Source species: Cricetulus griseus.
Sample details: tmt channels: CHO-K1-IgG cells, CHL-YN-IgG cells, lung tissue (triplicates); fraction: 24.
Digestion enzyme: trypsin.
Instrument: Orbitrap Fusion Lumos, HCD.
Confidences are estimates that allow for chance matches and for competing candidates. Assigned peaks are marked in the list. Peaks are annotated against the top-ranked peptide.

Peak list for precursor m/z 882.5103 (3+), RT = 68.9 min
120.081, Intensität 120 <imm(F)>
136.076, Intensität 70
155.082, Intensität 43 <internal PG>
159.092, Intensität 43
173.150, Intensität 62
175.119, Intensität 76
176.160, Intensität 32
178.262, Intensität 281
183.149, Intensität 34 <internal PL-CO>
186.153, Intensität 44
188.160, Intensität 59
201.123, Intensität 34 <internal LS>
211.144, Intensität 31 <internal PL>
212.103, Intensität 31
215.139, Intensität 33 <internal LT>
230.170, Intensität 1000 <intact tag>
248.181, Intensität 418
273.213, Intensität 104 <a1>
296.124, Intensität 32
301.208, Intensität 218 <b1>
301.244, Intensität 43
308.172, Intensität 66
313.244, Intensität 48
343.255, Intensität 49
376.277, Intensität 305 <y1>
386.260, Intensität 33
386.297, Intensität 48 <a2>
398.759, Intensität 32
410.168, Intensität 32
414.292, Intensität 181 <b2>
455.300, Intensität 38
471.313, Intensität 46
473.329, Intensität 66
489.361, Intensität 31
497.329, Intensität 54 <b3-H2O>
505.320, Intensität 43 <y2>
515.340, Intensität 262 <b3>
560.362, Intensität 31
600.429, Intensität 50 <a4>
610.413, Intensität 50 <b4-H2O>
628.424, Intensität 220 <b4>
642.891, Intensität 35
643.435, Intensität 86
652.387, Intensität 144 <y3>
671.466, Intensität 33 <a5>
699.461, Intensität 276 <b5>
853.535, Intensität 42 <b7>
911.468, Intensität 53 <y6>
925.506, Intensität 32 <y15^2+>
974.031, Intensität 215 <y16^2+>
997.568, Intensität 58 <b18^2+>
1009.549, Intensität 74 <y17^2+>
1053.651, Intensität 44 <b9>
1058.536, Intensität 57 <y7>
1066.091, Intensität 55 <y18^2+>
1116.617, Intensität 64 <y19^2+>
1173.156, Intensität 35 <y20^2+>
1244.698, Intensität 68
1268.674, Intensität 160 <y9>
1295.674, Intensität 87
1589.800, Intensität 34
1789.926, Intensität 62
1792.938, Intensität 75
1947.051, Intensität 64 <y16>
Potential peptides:
#1 [+229.1629]-ALTLAPGLSPARPLFGSDFEK[+229.1629]: 99%
Modifications: a TMT 6/10/11-plex tag on the N-terminus and a TMT 6/10/11-plex tag on K21; Chemical formula: C117[13C]8H199N27[15N]2O33; Calculated monoisotopic mass: 2644.4994 Da; Bond coverage: 14 of 20; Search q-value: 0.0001; Measured neutral mass: 2644.509 Da; Order not fixed by the main ion series: L8-S9, P10-R12, P13-L14, G16-D18